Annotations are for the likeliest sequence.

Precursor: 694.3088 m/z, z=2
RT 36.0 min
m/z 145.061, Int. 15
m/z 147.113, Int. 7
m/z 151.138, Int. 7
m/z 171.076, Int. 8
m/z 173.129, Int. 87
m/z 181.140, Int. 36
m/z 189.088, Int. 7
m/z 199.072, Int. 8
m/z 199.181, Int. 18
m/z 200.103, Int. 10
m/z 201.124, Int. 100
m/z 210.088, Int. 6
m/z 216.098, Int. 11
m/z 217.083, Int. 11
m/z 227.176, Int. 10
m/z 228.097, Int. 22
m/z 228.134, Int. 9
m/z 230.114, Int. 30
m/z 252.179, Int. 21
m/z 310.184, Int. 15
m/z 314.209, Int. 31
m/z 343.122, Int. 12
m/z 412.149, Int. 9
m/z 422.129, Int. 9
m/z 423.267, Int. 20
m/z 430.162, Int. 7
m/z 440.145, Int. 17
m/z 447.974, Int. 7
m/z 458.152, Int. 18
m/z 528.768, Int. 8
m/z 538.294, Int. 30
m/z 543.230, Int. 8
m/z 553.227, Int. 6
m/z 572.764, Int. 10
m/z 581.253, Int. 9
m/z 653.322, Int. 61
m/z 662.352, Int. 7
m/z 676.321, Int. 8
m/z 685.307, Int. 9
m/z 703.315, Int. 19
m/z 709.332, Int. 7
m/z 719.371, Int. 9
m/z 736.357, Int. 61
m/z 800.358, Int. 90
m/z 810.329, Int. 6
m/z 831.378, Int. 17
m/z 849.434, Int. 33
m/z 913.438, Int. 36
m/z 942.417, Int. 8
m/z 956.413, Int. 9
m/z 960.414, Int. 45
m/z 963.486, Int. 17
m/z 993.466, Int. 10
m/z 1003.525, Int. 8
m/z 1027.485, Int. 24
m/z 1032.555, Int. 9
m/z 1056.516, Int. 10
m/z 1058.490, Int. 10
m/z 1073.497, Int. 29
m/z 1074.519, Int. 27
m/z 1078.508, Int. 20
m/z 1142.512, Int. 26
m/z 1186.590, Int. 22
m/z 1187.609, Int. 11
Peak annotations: 800.36: y6 | 653.32: y5 | 736.36: y6-CH4SO | 913.44: y7 | 181.14: y1 | 538.29: y4 | 1142.51: y9 | 1027.49: y8 | 228.10: b3-H2O | 423.27: y3 | 1078.51: y9-CH4SO | 458.15: b5-NH3 | 963.49: y8-CH4SO | 310.18: y2 | 145.06: b2 | 343.12: b4-H2O | 685.31: prec-H2O++
Interpretation: GSTDNLM[Oxidation]DDIER[Label:13C(6)] (0.99)
Mods: oxidation on M7 and a heavy SILAC label on R12
Formula: C47[13C]6H88N16O25S
Backbone bonds with an ion: 10 of 11
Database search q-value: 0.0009
Source protein: T-complex protein 1 subunit theta (CCT8, P50990)
Organism: Homo sapiens
Neutral mass: 1386.603 Da
Stretches of unproven order: G1-S2

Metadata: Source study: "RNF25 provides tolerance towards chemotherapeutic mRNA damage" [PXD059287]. Species of origin: Homo sapiens. The sample: strain: HAP1; material: cells; dose: 5 µM; time: 4 hours; extract: diGly (ubiquitin remnant) peptide enrichment. The protease used was trypsin. Peptides were fragmented with HCD and the spectra were recorded on Q Exactive Plus.